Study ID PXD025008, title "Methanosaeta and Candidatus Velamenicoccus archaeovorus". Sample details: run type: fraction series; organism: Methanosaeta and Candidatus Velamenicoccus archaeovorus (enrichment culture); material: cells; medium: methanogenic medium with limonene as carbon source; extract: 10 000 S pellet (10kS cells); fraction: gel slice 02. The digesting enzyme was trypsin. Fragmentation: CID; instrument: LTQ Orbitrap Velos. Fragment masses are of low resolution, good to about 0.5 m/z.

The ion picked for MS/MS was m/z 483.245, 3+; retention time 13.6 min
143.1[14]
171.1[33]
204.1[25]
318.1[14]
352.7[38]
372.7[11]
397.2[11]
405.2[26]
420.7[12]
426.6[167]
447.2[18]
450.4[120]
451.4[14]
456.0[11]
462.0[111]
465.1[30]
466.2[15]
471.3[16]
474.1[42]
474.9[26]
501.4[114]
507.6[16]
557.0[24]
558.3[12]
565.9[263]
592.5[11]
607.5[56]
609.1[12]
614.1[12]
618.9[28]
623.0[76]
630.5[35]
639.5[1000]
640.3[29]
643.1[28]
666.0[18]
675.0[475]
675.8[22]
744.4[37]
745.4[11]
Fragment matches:
* 639.5 = y11++
* 675.0 = y12++
* 565.9 = y10++
* 426.6 = y11+++
* 450.4 = y12+++
* 501.4 = y9++
* 623.0 = b11++
* 352.7 = b6++
* 744.4 = y7
* 171.1 = b2
* 204.1 = y2
* 745.4 = y7 M+1
Peptide matches:
* VAM(ox)ETRPSNIEGK: confident
Calculated monoisotopic mass: 1446.7137 Da
Matched intensity: 78%
Neutral mass: 1446.713 Da